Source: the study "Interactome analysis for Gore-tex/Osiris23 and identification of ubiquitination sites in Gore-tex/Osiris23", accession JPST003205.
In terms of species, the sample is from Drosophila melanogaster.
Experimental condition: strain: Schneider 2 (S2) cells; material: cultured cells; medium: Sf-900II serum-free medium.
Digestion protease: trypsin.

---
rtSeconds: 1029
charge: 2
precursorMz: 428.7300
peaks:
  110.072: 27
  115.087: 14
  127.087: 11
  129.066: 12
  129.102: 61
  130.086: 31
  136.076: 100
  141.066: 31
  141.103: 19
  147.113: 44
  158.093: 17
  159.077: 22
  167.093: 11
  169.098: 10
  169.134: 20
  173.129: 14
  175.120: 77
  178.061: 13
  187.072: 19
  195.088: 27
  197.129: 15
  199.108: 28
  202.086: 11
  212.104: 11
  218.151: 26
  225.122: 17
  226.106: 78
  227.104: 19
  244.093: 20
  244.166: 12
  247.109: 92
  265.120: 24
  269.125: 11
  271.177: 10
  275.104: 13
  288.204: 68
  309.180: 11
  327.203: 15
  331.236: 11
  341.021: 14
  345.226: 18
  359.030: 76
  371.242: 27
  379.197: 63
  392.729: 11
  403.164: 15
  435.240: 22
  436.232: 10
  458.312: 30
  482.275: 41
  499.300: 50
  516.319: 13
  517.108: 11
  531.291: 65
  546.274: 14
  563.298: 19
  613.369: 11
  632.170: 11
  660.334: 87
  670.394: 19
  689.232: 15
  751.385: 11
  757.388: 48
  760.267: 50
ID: ADGPNALAK 0.90; or VPENEIR 0.05
The evidence is split between these peptides.
Mods: none
Matched intensity: 15%
Observed mass: 855.445 Da
Matched peaks under the best match: 129.102 (y1-H2O), 130.086 (y1-NH3), 147.113 (y1), 159.077 (a2), 187.072 (b2), 218.151 (y2), 244.093 (b3), 331.236 (y3), 516.319 (y5), 613.369 (y6), 670.394 (y7)